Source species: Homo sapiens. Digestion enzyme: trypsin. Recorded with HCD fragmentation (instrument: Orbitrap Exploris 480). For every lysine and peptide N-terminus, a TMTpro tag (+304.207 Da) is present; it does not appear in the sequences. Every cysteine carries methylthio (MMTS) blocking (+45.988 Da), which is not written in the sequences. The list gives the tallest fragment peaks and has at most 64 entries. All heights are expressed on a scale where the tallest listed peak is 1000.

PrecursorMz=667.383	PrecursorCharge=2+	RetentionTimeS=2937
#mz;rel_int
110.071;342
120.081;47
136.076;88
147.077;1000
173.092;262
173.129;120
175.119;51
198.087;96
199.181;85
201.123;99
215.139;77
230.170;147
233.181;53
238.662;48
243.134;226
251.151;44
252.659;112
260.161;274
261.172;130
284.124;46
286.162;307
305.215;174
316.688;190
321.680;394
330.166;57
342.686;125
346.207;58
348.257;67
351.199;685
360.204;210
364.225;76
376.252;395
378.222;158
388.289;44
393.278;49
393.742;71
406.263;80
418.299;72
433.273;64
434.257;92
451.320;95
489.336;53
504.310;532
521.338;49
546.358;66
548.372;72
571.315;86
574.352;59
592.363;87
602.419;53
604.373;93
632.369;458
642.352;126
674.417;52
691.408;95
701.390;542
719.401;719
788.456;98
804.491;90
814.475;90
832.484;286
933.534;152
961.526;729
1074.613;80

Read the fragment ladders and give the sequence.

The precursor appears at m/z 667.383 with charge 2+; its neutral mass is 1332.751 Da.

The b series is read from the N-terminus and starts from a proton (1.007):
b1 376.252: +375.245 = A with the terminal +304.21
b2 504.310: +128.058 = Q
b3 632.369: +128.059 = Q
b4 719.401: +87.032 = S
b5 832.484: +113.083 = L/I
b6 961.526: +129.042 = E
b7 1074.613: +113.087 = L/I
From the last b ion to the whole peptide (MH+, less water): 241.14 = a gap that fits L/I + Q (order open)

That gives AQQSLEL{241.14}; these steps do not settle the rest. Any L could be I.

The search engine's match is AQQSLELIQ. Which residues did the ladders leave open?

The gap of 241.14 is IQ, calculated 241.143.
The peptide's calculated mass is 1332.757 Da.

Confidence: 0.99
Marked peaks: 147.08 y1 | 173.13 SL-CO internal | 201.12 SL internal | 243.13 y2-NH3 | 260.16 y2 | 305.22 whole tag | 330.17 SLE internal | 348.26 a1 | 376.25 b1 | 504.31 b2 | 604.37 a3 | 632.37 b3 | 691.41 a4 | 701.39 b4-H2O | 719.40 b4 | 804.49 a5 | 814.48 b5-H2O | 832.48 b5 | 933.53 a6 | 961.53 b6 | 1074.61 b7